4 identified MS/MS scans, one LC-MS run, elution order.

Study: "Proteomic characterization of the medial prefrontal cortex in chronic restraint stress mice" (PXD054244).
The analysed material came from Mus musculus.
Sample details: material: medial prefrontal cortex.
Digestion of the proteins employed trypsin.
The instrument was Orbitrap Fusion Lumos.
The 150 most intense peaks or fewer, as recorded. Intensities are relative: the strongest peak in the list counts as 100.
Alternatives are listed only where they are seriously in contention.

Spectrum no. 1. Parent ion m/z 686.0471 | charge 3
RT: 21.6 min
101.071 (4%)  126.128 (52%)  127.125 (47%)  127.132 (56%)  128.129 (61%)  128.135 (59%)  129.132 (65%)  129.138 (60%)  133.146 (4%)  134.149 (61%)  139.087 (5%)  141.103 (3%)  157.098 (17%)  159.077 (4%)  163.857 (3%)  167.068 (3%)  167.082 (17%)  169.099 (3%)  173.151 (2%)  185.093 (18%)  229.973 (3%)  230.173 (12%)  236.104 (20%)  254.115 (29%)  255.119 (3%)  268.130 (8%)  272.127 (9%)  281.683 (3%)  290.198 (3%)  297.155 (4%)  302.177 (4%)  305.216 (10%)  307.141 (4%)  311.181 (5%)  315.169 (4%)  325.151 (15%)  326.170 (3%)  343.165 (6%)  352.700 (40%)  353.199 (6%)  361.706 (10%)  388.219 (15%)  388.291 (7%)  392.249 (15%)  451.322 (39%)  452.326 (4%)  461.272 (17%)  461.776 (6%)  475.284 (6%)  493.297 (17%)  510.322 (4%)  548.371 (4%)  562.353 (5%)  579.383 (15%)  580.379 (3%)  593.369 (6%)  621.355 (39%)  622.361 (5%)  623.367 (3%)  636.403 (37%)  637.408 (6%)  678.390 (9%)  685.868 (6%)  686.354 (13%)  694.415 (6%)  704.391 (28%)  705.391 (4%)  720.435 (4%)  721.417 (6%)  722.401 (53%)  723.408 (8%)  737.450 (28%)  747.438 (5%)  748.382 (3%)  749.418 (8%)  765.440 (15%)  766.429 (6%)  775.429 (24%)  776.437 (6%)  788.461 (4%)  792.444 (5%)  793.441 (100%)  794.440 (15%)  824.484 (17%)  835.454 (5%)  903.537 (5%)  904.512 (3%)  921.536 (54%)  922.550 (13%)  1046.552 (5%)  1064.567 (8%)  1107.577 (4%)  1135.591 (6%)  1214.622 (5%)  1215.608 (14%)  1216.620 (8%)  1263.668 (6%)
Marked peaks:
* 101.071 = imm. Q
* 126.128 = reporter ion
* 127.125 = reporter ion
* 127.132 = reporter ion
* 128.129 = reporter ion
* 128.135 = reporter ion
* 129.132 = reporter ion
* 129.138 = reporter ion
* 133.146 = reporter ion
* 134.149 = reporter ion
* 141.103 = internal AP-28
* 157.098 = internal PS-28
* 159.077 = internal SA
* 167.082 = internal PS-18
* 169.099 = internal AP
* 185.093 = internal PS
* 254.115 = internal PSS-18
* 255.119 = internal PSS-18+i
* 272.127 = internal PSS
* 281.683 = y2-17^2
* 305.216 = intact tag
* 343.165 = internal APSS
* 392.249 = b1
* 451.322 = y1
* 452.326 = y1+i
* 461.272 = y6^2
* 461.776 = y6^2+i
* 475.284 = b2-18
* 493.297 = b2
* 562.353 = y2-17
* 579.383 = y2
* 621.355 = b3
* 622.361 = b3+i
* 623.367 = b3+2i
* 636.403 = y3
* 637.408 = y3+i
* 704.391 = b4-18
* 705.391 = b4-18+i
* 722.401 = b4
* 723.408 = b4+i
* 737.450 = y4
* 775.429 = b5-18
* 776.437 = b5-18+i
* 793.441 = b5
* 794.440 = b5+i
* 824.484 = y5
* 904.512 = y6-17
* 921.536 = y6
* 1046.552 = b8-18
* 1064.567 = b8
* 1135.591 = b9
Call: [+304.2071]-STQTAPSSAPSTGQK[+304.2071]
Match confidence: secure
From protein: Nuclear pore complex protein Nup214 (Nup214, Q80U93)
Measured neutral mass: 2055.119 Da

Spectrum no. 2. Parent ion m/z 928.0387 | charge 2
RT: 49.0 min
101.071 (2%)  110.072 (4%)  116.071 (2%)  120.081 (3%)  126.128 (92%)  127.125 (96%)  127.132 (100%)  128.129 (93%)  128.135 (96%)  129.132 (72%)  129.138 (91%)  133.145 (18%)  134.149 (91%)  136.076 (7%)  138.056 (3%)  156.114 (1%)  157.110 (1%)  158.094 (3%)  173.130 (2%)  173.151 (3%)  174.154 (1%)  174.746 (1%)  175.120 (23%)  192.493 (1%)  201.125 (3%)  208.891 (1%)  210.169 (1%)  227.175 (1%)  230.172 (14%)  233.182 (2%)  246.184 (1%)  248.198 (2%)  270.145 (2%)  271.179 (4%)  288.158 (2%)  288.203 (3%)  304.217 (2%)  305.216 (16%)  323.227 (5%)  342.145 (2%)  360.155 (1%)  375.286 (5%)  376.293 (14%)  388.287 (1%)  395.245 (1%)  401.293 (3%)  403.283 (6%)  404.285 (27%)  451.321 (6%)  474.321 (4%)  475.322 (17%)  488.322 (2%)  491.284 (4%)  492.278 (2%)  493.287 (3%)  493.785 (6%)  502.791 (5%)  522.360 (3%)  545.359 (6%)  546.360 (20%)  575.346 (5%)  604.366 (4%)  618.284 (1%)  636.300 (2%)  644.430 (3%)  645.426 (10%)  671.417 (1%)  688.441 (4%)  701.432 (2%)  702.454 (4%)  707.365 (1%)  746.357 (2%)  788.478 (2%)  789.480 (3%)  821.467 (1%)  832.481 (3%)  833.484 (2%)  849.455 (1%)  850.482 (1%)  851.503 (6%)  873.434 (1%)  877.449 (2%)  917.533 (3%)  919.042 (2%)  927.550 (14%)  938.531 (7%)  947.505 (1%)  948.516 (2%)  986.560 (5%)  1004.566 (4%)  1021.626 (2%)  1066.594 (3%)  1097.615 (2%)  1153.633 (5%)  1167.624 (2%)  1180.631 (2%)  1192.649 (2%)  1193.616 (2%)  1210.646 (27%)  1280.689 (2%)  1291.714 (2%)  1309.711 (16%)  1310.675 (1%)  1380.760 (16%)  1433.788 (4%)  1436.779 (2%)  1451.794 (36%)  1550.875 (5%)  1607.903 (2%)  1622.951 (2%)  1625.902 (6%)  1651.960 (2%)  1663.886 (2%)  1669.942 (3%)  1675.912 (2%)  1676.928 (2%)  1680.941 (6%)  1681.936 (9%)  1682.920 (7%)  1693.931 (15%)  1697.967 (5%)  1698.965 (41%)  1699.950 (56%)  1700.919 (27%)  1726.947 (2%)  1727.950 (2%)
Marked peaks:
* 101.071 = imm. Q
* 126.128 = reporter ion
* 127.125 = reporter ion
* 127.132 = reporter ion
* 128.129 = reporter ion
* 128.135 = reporter ion
* 129.132 = reporter ion
* 129.138 = reporter ion
* 133.145 = reporter ion
* 134.149 = reporter ion
* 136.076 = imm. Y
* 157.110 = y1-18
* 158.094 = y1-17
* 173.130 = internal LS-28
* 175.120 = y1
* 201.125 = internal LS
* 227.175 = internal IL
* 270.145 = internal LSS-18
* 271.179 = y2-17
* 288.158 = internal LSS
* 288.203 = y2
* 305.216 = intact tag
* 360.155 = internal GSQS
* 376.293 = a1
* 401.293 = y3
* 404.285 = b1
* 475.322 = b2
* 488.322 = y4
* 546.360 = b3
* 575.346 = y5
* 645.426 = b4
* 671.417 = y6-17
* 688.441 = y6
* 702.454 = b5
* 789.480 = b6
* 851.503 = y7
* 917.533 = b7
* 919.042 = p-18^2
* 938.531 = y8
* 986.560 = b8-18
* 1004.566 = b8
* 1066.594 = y9
* 1153.633 = y10
* 1167.624 = b9
* 1192.649 = y11-18
* 1193.616 = y11-17
* 1210.646 = y11
* 1291.714 = y12-18
* 1309.711 = y12
* 1380.760 = y13
* 1433.788 = y14-18
* 1436.779 = b12-18
* 1451.794 = y14
* 1550.875 = b13-17
* 1680.941 = b14
* 1681.936 = b14+i
Call: [+304.2071]-VAAVGSQSYLSSILR
Match confidence: secure
From protein: Phosphofurin acidic cluster sorting protein 1 (Pacs1, Q8K212)
Measured neutral mass: 1854.063 Da

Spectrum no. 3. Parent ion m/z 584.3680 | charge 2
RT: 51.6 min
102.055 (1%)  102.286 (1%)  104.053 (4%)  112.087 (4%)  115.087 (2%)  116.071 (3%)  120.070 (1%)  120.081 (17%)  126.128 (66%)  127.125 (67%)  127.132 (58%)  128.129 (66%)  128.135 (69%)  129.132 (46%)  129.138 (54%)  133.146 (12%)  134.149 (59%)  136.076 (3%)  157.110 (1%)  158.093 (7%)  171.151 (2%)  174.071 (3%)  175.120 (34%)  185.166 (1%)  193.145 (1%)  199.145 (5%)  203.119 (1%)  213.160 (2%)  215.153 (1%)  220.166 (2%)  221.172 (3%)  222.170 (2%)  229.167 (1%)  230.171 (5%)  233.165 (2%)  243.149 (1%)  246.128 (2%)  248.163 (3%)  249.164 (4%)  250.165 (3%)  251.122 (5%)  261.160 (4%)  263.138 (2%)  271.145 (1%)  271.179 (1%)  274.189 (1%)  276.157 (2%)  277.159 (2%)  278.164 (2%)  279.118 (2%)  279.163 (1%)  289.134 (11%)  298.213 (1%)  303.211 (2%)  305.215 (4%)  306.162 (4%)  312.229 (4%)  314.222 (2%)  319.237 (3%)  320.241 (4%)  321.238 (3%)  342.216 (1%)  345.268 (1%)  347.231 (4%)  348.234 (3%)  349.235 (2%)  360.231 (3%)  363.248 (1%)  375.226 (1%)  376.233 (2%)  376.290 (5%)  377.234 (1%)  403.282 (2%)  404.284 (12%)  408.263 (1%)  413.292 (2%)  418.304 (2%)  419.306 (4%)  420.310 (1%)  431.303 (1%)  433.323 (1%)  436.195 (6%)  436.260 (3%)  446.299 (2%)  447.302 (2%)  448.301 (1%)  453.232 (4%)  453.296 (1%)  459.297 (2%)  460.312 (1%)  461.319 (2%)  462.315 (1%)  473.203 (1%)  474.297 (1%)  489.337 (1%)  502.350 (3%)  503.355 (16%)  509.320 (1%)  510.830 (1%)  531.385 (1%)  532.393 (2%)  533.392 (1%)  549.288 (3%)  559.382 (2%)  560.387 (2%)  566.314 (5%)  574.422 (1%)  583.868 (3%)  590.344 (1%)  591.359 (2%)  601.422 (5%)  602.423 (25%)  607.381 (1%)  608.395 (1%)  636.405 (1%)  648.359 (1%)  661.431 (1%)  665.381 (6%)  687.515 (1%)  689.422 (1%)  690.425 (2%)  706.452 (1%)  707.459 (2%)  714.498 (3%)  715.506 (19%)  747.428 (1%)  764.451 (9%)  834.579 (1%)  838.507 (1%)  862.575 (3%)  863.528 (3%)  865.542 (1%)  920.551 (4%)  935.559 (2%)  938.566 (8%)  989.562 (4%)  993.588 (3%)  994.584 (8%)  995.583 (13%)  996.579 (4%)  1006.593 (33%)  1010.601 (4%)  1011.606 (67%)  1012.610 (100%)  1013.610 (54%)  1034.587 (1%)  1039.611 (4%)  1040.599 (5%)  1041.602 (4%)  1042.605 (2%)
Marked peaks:
* 104.053 = imm. M
* 112.087 = imm. R-17
* 120.081 = imm. F
* 126.128 = reporter ion
* 127.125 = reporter ion
* 127.132 = reporter ion
* 128.129 = reporter ion
* 128.135 = reporter ion
* 129.132 = reporter ion
* 129.138 = reporter ion
* 133.146 = reporter ion
* 134.149 = reporter ion
* 157.110 = y1-18
* 158.093 = y1-17
* 175.120 = y1
* 289.134 = y2-17
* 305.215 = intact tag
* 306.162 = y2
* 312.229 = internal VVL
* 360.231 = internal VLF
* 376.290 = a1
* 404.284 = b1
* 453.232 = y3
* 459.297 = internal VVLF
* 503.355 = b2
* 549.288 = y4-17
* 566.314 = y4
* 574.422 = a3
* 602.423 = b3
* 648.359 = y5-17
* 665.381 = y5
* 687.515 = a4
* 715.506 = b4
* 747.428 = y6-17
* 764.451 = y6
* 834.579 = a5
* 862.575 = b5
Call: [+304.2071]-VVVLFMR
Match confidence: secure
From protein: Metabotropic glutamate receptor 3 (Grm3, Q9QYS2)
Measured neutral mass: 1166.721 Da

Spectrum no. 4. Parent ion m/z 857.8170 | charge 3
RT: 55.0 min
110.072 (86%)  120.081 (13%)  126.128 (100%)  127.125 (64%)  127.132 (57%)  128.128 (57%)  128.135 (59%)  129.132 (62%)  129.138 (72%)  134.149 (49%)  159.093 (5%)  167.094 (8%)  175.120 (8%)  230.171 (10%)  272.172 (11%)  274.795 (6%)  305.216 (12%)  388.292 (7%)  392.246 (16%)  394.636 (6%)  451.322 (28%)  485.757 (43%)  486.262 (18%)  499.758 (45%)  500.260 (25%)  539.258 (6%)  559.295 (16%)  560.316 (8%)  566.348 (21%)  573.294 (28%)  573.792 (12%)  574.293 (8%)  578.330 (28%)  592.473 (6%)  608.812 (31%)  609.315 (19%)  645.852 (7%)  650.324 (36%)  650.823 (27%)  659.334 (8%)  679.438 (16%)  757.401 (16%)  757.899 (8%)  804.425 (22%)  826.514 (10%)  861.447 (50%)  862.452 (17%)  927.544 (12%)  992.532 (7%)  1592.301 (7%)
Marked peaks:
* 110.072 = imm. H
* 120.081 = imm. F
* 126.128 = reporter ion
* 127.125 = reporter ion
* 127.132 = reporter ion
* 128.128 = reporter ion
* 128.135 = reporter ion
* 129.132 = reporter ion
* 129.138 = reporter ion
* 134.149 = reporter ion
* 159.093 = imm. W
* 305.216 = intact tag
* 392.246 = b1
* 451.322 = y1
* 499.758 = b6^2
* 500.260 = b6^2+i
* 560.316 = b2-18
* 566.348 = y2
* 573.294 = b7^2
* 573.792 = b7^2+i
* 574.293 = b7^2+2i
* 578.330 = b2
* 608.812 = b8^2
* 609.315 = b8^2+i
* 650.324 = b9-18^2
* 650.823 = b9-18^2+i
* 659.334 = b9^2
* 679.438 = y3
* 757.401 = b11-18^2
* 757.899 = b11-18^2+i
* 804.425 = b4
* 826.514 = y4
* 861.447 = b5
* 862.452 = b5+i
* 927.544 = y5
Call: [+304.2071]-SWPEGHFATITLTFIDK[+304.2071]
Match confidence: probable
From protein: Activator of 90 kDa heat shock protein ATPase homolog 1 (Ahsa1, Q8BK64)
Measured neutral mass: 2570.429 Da